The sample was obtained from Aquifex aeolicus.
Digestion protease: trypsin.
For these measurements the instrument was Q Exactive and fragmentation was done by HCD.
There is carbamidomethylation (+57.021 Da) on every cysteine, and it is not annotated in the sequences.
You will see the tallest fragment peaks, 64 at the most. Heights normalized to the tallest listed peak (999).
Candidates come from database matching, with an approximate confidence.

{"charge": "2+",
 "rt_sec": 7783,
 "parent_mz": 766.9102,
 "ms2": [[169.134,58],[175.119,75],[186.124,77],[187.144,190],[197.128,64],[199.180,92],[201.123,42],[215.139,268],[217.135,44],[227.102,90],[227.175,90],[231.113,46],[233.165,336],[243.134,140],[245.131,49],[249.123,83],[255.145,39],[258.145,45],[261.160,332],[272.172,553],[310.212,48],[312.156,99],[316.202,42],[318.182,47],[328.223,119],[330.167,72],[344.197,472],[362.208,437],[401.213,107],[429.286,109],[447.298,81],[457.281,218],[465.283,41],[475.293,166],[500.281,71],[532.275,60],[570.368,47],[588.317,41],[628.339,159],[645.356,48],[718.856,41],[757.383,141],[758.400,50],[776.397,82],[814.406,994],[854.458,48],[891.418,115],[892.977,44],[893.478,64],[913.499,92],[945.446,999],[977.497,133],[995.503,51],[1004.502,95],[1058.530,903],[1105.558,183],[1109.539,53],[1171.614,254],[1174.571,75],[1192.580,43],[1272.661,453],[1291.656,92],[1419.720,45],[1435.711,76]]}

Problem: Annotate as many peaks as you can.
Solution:
ion	m/z
y1+ +R	175.119
y2+ +P	272.172
y3+ +E	401.213
y4+ +V	500.281
y5+ +Q	628.339
y6+ +E	757.383
y7+ +G	814.406
y8+ +M	945.446
y9+ +L	1058.530
y10+ +I	1171.614
y11+ +T	1272.661
y12+ +F	1419.720
b2+ +IF	261.160
b3+ +T	362.208
b4+ +I	475.293
y2-NH3+	255.145
b3-H2O+	344.197
b4-H2O+	457.281
b5-H2O+	570.368
a2+	233.165
a4+	447.298
precursor-NH3++	758.400
TI-CO internal	187.144
TI-H2O internal	197.128
IL-CO internal	199.180
TI internal	215.139
LM-CO internal	217.135
EP internal	227.102
IL internal	227.175
FT-H2O internal	231.113
LM internal	245.131
FT internal	249.123
TIL-H2O internal	310.212
TIL internal	328.223

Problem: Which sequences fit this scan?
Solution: IFTILMGEQVEPR
Confidence: confident, 99%
Likely also present: LESVTLDMLGQAEK, 2+, precursor 767.39. Ions: b2+ 243.134, b3+ 330.167, y5+ 532.275, y6+ 645.356, y7+ 776.397, y8+ 891.418, y9+ 1004.502, y10+ 1105.558, y12+ 1291.656